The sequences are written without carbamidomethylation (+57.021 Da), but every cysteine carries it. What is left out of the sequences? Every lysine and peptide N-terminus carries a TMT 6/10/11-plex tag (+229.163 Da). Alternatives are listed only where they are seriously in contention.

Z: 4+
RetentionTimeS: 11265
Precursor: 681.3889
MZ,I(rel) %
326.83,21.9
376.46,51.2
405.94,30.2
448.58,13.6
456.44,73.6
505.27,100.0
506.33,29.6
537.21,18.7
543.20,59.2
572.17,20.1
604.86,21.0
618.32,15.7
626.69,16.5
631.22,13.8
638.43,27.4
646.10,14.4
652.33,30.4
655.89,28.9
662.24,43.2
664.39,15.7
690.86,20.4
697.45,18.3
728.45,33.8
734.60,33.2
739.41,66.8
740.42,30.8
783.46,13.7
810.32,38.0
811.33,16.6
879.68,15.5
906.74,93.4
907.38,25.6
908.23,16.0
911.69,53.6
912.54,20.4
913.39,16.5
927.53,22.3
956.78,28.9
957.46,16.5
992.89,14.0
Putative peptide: SLIPGITPTDFVADTLISFEK
Confidence: probable
Error: +0.7 ppm; Matched intensity: 56%; Protein's organism: Paratrimastix pyriformis; Observed mass: 2721.526 Da; Stretches of unproven order: S1-I3, P4-G5, P8-T15
Peaks accounted for:
326.83 y3++
376.46 y1+
505.27 y2+
506.33 y2+ 13C
543.20 b3+
652.33 y3+
697.45 b5+
739.41 y4+
740.42 y4+ 13C
810.32 b6+
811.33 b6+ 13C
879.68 b15++
906.74 y14++
911.69 b7+
912.54 b7+ 13C
956.78 y15++
992.89 b17++

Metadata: Sampled organism(s): Paratrimastix pyriformis. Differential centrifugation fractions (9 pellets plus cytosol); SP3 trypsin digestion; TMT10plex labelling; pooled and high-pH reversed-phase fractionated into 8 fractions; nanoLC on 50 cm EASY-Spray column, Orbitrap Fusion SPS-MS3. The sample: material: cells; tmt channels: differential centrifugation subcellular fractions (LOPIT). Digestion was done with trypsin. Instrument and fragmentation method: Orbitrap Fusion, CID. Expect fragment mass errors of up to 0.5 m/z.